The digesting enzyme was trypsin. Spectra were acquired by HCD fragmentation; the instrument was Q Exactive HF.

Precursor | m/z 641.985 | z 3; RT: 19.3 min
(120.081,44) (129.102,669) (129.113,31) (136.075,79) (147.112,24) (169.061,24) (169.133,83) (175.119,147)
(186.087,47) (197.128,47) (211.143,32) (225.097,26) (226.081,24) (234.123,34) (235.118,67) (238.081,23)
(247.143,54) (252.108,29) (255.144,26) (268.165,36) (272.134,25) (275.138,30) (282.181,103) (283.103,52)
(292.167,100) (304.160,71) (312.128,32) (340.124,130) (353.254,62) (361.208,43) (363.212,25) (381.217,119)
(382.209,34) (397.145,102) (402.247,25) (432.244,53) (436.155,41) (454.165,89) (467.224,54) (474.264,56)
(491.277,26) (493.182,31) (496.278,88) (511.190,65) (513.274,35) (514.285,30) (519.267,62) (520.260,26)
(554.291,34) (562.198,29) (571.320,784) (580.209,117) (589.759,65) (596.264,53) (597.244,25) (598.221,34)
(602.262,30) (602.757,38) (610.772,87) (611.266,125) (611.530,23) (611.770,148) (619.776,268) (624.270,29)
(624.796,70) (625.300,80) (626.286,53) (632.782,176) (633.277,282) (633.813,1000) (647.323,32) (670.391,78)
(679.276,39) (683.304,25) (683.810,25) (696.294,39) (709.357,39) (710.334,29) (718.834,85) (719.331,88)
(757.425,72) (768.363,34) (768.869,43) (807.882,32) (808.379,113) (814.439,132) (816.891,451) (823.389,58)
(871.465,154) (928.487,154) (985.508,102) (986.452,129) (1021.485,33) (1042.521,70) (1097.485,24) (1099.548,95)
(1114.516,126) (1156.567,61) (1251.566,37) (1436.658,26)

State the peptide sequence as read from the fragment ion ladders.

The precursor's neutral mass is 1922.933 Da, given m/z 641.985 and charge 3+.

In the y series, reading runs from the C-terminus and begins at water plus a proton (19.018):
y1 175.119: +156.101 = R
y2 304.160: +129.041 = E
y3 467.224: +163.064 = Y
y4 596.264: +129.040 = E
y5 709.357: +113.093 = L/I
y6 823.389: +114.032 = N
y7 986.452: +163.063 = Y
y8 1114.516: +128.064 = Q
y9 1251.566: +137.050 = H
y11 1436.658: +185.092 = a mass that would fit A + N, or G + Q
Delta (MH+ - last y): 487.28 = unidentified residues

Sequence with mass gaps: <487.28><185.092>HQYNLEYER. Any L could be I.

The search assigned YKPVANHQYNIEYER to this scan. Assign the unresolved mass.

487.28 Da is YKPV, whose residues add up to 487.279.
185.092 Da is AN, whose residues add up to 185.080.
Its calculated mass is 1922.928 Da, and the precursor gives 1922.933.

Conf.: 99%
Peak annotations: y(13)(2+) (816.89); y(1) (175.12); y(7) (986.45); y(8) (1114.52); y(13)-NH3(2+) (808.38); b(2) (292.17); y(11)(2+) M+1 (719.33); y(11)(2+) (718.83); immonium Y (136.08); y(2) (304.16); y(6) (823.39); y(3) (467.22); y(4) (596.26); y(9)(2+) (626.29); y(12)(2+) M+1 (768.87); y(5) (709.36); y(9) (1251.57); y(12)(2+) (768.36); y(13)-H2O(2+) (807.88); immonium R (129.11); b(2)-NH3 (275.14); y(11) (1436.66); y(10)(2+) M+1 (683.81); y(10)(2+) (683.30); y(8)-NH3 (1097.49)